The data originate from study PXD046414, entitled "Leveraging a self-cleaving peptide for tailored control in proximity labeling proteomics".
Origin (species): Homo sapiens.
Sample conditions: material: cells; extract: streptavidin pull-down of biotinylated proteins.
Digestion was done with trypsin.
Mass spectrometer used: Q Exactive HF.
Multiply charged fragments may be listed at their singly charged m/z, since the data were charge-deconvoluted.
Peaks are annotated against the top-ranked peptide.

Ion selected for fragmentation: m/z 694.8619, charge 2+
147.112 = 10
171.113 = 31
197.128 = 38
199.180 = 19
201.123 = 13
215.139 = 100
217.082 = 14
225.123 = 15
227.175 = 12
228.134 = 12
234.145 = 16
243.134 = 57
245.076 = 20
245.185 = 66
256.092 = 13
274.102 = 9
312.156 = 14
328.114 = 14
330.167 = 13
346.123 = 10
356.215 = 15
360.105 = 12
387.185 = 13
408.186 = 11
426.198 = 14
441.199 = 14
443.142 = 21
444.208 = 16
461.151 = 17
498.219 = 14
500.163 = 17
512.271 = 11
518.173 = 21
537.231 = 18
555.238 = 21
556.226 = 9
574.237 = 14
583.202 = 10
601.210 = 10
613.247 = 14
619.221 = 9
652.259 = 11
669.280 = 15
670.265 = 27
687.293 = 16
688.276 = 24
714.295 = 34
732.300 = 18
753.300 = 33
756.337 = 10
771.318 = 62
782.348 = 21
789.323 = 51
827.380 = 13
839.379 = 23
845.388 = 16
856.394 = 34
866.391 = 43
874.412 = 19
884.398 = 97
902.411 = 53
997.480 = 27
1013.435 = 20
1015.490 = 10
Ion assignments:
b2: 171.113
y2-H2O: 227.175
b3: 228.134
y2: 245.185
internal GTD-H2O: 256.092
internal GTD: 274.102
internal DTL-H2O: 312.156
internal TDE-H2O: 328.114
internal DTL: 330.167
internal TDE: 346.123
y3-H2O: 356.215
internal DED: 360.105
internal LGTD: 387.185
b5-H2O: 426.198
b5: 444.208
internal TDED: 461.151
b6-H2O: 555.238
b7-H2O: 670.265
b7: 688.276
b8-H2O: 771.318
b8: 789.323
a9: 874.412
b9-H2O: 884.398
b9: 902.411
b10-H2O: 997.480
b10: 1015.490
Top hit: GLGTDEDTLIEIL (0.99)
Modified residues: none | Formula: C60H101N13O24 | Precursor error: +0.7 ppm | Bond coverage: 8 of 12 | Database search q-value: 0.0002 | Source protein: Annexin A1 (ANXA1, P04083) | Protein positions: 129-141 | Neutral mass: 1387.709 Da | Termini: one end was not made by the enzyme | Order not shown by the fragments: G1-L2, T4-D5, E6-D7